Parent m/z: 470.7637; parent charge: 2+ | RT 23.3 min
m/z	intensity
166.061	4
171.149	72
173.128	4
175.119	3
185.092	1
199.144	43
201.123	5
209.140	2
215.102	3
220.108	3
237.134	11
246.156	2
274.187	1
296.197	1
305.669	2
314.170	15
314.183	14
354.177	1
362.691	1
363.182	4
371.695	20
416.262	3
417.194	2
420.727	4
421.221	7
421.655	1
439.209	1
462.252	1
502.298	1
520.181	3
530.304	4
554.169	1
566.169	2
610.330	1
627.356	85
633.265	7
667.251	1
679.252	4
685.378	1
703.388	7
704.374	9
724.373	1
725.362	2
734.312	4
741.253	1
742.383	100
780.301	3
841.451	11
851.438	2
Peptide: VVDPNGLAR
Reliability: confident
Modified residues: none
Theoretical neutral mass: 939.5138 Da
Precursor mass error: -1.0 ppm
Share of listed intensity explained: 80%
Cleavages seen: 7 of 8
Neutral mass: 939.513 Da
Order not fixed by the main ion series: G6-L7
Annotation: 171.149 (a2) | 175.119 (y1) | 199.144 (b2) | 215.102 (int VD) | 246.156 (y2) | 305.669 (y6-NH3²⁺) | 314.170 (b3) | 314.183 (y6²⁺) | 362.691 (y7-H2O²⁺) | 363.182 (y7-NH3²⁺) | 371.695 (y7²⁺) | 416.262 (y4) | 462.252 (prec-NH3²⁺) | 530.304 (y5) | 610.330 (y6-NH3) | 627.356 (y6) | 724.373 (y7-H2O) | 725.362 (y7-NH3) | 742.383 (y7) | 841.451 (y8)

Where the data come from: The sample: run type: standard. Tandem mass spectra were obtained by HCD. These are synthetic peptides, not a digest.